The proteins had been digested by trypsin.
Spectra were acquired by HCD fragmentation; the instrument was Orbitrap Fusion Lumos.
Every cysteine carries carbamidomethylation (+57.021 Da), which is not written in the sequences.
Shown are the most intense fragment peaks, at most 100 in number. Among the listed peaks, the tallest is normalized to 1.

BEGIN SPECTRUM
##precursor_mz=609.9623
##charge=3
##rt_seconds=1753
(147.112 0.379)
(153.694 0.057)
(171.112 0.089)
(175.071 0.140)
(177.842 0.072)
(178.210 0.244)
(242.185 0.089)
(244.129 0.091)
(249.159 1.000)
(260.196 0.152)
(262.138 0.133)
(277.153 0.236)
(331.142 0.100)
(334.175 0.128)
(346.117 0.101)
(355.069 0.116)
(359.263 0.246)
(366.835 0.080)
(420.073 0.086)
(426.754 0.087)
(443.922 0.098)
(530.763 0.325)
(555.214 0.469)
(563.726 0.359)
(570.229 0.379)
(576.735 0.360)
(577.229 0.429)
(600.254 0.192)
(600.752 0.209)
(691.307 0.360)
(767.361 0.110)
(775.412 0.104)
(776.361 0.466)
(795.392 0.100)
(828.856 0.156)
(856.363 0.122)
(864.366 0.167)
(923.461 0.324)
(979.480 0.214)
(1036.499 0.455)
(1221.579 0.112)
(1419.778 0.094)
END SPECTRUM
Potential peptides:
* YIGICGQGPSDHPDLAK	98%
PTMs: only the fixed ones; Monoisotopic mass: 1826.8621 Da; Matched intensity: 41%; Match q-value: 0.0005; Neutral mass: 1826.865 Da; Order not shown by the fragments: Y1-I2, G6-Q7, P9-S10, D11-A16
Peak labels: 147.112 [y1+]; 795.392 [y7+]; 979.480 [y9+]; 1036.499 [y10+]; 1221.579 [y12+]; 691.307 [y13++]; 776.361 [y15++]; 277.153 [b2+]; 334.175 [b3+]; 767.361 [y15-H2O++]; 249.159 [a2+]; 331.142 [internal GIC]; 346.117 [internal CGQ]